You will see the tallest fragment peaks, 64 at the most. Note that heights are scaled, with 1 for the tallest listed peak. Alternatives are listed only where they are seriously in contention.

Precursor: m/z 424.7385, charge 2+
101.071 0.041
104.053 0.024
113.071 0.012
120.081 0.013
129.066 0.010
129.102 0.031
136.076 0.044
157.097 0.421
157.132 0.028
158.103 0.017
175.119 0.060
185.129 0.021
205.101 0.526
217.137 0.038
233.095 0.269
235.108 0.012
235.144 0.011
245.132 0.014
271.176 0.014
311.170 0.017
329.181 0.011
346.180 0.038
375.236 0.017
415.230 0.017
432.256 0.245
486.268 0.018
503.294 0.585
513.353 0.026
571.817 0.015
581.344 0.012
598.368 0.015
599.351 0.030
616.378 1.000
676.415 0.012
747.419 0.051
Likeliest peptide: TMLAGSLR (confidence 50%); TMLAGSIR (confidence 50%)
I/L variants: identical fragment masses.
Explained peaks (best match): {"y1": 175.12, "y3": 375.24, "y4": 432.26, "y5": 503.29, "y6": 616.38, "y7": 747.42, "b2": 233.10, "b3": 346.18, "y2-NH3": 271.18, "y4-NH3": 415.23, "y5-NH3": 486.27, "y6-H2O": 598.37, "y6-NH3": 599.35, "a2": 205.10, "internal-AG-CO": 101.07, "internal-AG": 129.07, "internal-LA-CO": 157.13, "internal-LA": 185.13, "internal-ML-CO": 217.14, "internal-ML": 245.13, "internal-LAGS": 329.18, "immonium M": 104.05}

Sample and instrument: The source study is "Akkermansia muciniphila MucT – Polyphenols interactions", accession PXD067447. The sample was sourced from Akkermansia muciniphila ATCC BAA-835. Proteolysis: trypsin. These are HCD spectra acquired on Orbitrap Exploris 480.